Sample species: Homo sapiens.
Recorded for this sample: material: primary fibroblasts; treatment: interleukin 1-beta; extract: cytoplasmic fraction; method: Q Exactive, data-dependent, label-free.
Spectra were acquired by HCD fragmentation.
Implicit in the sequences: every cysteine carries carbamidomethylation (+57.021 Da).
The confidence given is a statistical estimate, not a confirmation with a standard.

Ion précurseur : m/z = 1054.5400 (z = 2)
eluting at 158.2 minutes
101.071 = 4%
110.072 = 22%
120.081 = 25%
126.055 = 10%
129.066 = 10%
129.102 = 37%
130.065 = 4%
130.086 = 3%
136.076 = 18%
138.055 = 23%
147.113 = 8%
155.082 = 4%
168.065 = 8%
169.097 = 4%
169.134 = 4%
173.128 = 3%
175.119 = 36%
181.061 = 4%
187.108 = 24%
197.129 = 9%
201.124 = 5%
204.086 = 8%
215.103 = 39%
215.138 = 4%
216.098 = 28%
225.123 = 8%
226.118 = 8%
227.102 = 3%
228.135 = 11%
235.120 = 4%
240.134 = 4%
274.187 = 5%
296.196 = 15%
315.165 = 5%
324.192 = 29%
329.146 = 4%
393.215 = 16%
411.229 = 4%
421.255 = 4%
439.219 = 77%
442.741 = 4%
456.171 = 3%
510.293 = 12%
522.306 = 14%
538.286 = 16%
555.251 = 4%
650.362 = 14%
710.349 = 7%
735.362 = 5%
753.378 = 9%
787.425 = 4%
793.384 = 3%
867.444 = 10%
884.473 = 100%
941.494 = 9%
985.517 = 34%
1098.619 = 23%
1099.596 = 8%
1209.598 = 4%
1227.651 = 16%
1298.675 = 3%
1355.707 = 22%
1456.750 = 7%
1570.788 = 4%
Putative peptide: [-17.0265]-QLVDVNTGAELTPHQTFVR
Est. probability: 0.99
Other possibilities: -
Mods: cyclisation to pyroglutamate on the N-terminus
Calculated mass: 2107.0698 Da
Mass error: -2.1 ppm
Intensity explained: 71%
Cleavages seen: 16 of 18
Protein match: Dolichyl-diphosphooligosaccharide--protein glycosyltransferase subunit 2 (RPN2, P04844)
Residues: 419-437
Species: Homo sapiens
Peak assignments: {"175.119": "y_1", "274.187": "y_2", "421.255": "y_3", "522.306": "y_4", "650.362": "y_5", "787.425": "y_6", "884.473": "y_7", "985.517": "y_8", "1227.651": "y_10", "1298.675": "y_11", "1355.707": "y_12", "1456.750": "y_13", "1570.788": "y_14", "225.123": "b_2", "324.192": "b_3", "439.219": "b_4", "538.286": "b_5", "753.378": "b_7", "867.444": "y_7-NH3", "735.362": "b_7-H2O", "197.129": "a_2", "296.196": "a_3", "510.293": "a_5", "129.066": "GA internal", "187.108": "VD-CO internal", "215.103": "VD internal", "215.138": "LT internal", "216.098": "NT internal", "235.120": "PH internal", "315.165": "VNT internal", "329.146": "DVN internal", "101.071": "Q immonium", "110.072": "H immonium", "120.081": "F immonium"}